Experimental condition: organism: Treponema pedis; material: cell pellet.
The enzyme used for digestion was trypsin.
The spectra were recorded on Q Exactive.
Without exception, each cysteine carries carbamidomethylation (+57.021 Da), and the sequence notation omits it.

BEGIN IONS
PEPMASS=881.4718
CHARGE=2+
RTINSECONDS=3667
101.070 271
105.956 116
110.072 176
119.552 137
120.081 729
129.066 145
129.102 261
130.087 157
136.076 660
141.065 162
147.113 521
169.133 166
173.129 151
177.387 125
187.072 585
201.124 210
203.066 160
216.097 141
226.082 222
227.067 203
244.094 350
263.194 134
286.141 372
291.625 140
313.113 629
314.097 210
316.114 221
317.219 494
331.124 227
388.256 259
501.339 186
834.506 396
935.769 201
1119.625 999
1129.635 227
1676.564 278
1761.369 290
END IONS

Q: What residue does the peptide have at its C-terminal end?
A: K (lysine).

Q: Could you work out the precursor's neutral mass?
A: The calculation (m/z − 1.00728) × 2 returns 1760.929 Da.

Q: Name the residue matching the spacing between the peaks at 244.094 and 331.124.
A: The match is serine (S): gap 87.030, residue mass 87.032.

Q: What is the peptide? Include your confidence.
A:
#1 QDSLQAGEVGYIIAGIK - 99%

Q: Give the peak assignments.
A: y11 = 1119.63; Y immonium = 136.08; b3-H2O = 313.11; GE internal = 187.07; y1 = 147.11; y3 = 317.22; y8 = 834.51; GEV internal = 286.14; b2 = 244.09; a1 = 101.07; y1-H2O = 129.10; y4 = 388.26; b3 = 331.12; b2-H2O = 226.08; SL internal = 201.12; b3-NH3 = 314.10; b2-NH3 = 227.07; y5 = 501.34; DS internal = 203.07; y1-NH3 = 130.09; SL-CO internal = 173.13; AG internal = 129.07; a2 = 216.10

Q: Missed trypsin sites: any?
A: None were missed.

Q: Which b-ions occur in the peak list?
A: b2 and b3.

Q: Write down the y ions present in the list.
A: y1, y3, y4, y5, y8 and y11.

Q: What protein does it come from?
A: Elongation factor 4 (lepA, S6A4P4, Treponema pedis), residues 250 to 266.